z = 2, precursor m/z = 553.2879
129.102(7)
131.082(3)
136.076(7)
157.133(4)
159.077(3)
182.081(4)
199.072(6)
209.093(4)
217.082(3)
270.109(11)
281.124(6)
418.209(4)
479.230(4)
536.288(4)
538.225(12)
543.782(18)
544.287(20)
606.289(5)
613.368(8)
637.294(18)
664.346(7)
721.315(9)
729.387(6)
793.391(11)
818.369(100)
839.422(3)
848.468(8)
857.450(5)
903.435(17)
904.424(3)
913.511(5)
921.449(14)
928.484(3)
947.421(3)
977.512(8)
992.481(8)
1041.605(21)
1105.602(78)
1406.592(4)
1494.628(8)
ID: IAQEQTRM(ox)L, probability 0.99
Chemical formula: C45H80N14O16S; Theoretical neutral mass: 1104.5597 Da; Bonds covered: 5 of 8; From protein: Dihydropyrimidinase-related protein 3 (DPYSL3, Q14195); Residues: 205-213
Fragment annotation: a2 at 157.13, y3-NH3 at 418.21, b8-NH3++ at 479.23, y4 at 536.29, prec-H2O++ at 544.29, y5 at 664.35, y6-CH4SO at 729.39, y6 at 793.39, y7-CH4SO at 857.45, y7-H2O at 903.44, y7-NH3 at 904.42, y7 at 921.45, y8-CH4SO at 928.48, y8 at 992.48

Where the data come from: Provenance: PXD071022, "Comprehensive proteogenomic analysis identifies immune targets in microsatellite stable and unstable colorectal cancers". Taxonomy: Homo sapiens. The sample: material: primary tumor tissue (colon); clinical group: colorectal adenocarcinoma; extract: HLA class I peptides (W6/32 immunoprecipitation). Protease: none. MS used: Orbitrap Ascend.